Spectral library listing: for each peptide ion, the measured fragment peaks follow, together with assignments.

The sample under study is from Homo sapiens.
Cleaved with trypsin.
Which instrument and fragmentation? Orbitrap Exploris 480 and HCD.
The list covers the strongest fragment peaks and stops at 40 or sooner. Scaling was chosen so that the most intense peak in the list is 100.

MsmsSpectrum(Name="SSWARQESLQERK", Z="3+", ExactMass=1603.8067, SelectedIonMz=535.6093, msms={120.081: 15.6, 129.066: 8.8, 129.102: (38.0, "y1-H2O"), 130.086: (9.5, "y1-NH3"), 147.077: (25.9, "a2"), 147.113: (8.2, "y1"), 149.045: 20.1, 159.091: (35.1, "imm(W)"), 167.056: 15.7, 175.120: 8.1, 221.086: 6.9, 223.063: 11.6, 228.448: 21.9, 228.479: 82.2, 239.093: 8.0, 281.051: 26.2, 299.061: 100.0, 303.216: (8.1, "y2"), 344.975: 13.9, 359.029: 13.7, 380.717: (9.2, "y6(2+)"), 415.035: 48.6, 455.086: 7.0, 477.587: (9.2, "y11(3+)"), 477.930: 11.5, 503.108: 8.1, 558.794: 12.1, 560.311: (24.9, "y4"), 587.317: (8.7, "y9(2+)"), 614.324: (11.2, "y10-NH3(2+)"), 622.837: (41.2, "y10(2+)"), 651.838: 9.8, 652.330: 10.0, 695.358: 10.4, 707.361: (10.0, "y11-NH3(2+)"), 715.875: (54.0, "y11(2+)"), 759.399: (14.1, "y12(2+)"), 759.895: (17.7, "y12(2+) iso1"), 760.425: (12.6, "y6"), 932.430: (8.1, "b8")})
P(correct): 0.99